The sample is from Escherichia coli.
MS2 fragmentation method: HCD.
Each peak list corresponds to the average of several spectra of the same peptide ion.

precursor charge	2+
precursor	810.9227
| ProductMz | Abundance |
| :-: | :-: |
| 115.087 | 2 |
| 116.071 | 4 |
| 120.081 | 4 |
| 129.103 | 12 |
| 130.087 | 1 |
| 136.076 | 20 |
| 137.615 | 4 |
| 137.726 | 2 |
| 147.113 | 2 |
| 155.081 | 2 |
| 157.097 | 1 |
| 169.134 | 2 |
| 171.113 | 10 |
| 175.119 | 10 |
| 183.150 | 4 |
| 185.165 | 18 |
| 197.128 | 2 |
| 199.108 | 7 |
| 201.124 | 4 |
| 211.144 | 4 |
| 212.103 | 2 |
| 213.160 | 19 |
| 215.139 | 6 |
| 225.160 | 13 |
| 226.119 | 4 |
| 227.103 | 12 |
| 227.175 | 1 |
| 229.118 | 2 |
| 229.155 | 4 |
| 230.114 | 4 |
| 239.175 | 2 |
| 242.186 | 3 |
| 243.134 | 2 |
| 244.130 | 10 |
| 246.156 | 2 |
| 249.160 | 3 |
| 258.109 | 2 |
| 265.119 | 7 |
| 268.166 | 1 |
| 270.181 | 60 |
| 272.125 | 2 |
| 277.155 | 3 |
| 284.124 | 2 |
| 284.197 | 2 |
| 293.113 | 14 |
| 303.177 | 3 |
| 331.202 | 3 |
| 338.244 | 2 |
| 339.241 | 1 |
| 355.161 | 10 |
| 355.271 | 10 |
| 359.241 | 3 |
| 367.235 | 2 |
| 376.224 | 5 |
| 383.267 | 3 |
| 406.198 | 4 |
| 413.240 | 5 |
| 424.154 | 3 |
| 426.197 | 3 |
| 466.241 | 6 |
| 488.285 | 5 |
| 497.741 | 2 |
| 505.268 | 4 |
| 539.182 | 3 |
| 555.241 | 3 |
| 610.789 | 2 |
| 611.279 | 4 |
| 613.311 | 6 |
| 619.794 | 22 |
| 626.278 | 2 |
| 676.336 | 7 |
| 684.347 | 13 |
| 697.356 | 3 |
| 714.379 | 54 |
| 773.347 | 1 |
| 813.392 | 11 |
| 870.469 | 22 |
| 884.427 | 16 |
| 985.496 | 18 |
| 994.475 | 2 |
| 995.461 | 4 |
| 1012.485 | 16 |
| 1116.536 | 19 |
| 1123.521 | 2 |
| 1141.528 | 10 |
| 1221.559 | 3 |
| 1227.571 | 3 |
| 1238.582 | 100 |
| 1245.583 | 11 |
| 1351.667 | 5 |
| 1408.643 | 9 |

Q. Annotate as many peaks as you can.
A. y1 +R at 175.119, y2 +Q at 303.177, y3 +Y at 466.241, y4 +F at 613.311, y5 +A at 684.347, y6 +E at 813.392, y7 +A at 884.427, y8 +Q at 1012.485, y9 +E at 1141.528, y10 +P at 1238.582, y10 2+ at 619.794, y11 +L at 1351.667, y11 2+ at 676.336, b2 +LG at 171.113, b3 +V at 270.181, b4 +L at 383.267, y8-H2O at 994.475, y8-NH3 at 995.461, y8-H2O 2+ at 497.741, y9-H2O at 1123.521, y10-NH3 at 1221.559, y10-H2O 2+ at 610.789, y10-NH3 2+ at 611.279, a3 at 242.186, a4 at 355.271, int(GV-CO) at 129.103, int(GV) at 157.097, int(LP-CO) at 183.150, int(VL-CO) at 185.165, int(PE-CO) at 199.108, int(LP) at 211.144, int(VL) at 213.160, int(PE) at 227.103, int(EQ-CO) at 230.114, int(EQ) at 258.109, int(AEA) at 272.125, int(PEQ) at 355.161, int(GVLP) at 367.235, int(PEQA) at 426.197, int(PEQAE) at 555.241, int(PEQAEA) at 626.278, imm F at 120.081, imm Y at 136.076

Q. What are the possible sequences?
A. LGVLPEQAEAFYQR
Certainty: confident

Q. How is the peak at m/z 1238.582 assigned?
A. mz=1238.582; ion=y10; description=the last 10 residues (PEQAEAFYQR), charge 1+

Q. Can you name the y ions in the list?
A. y1, y2, y3, y4, y5, y6, y7, y8, y9, y10 and y11.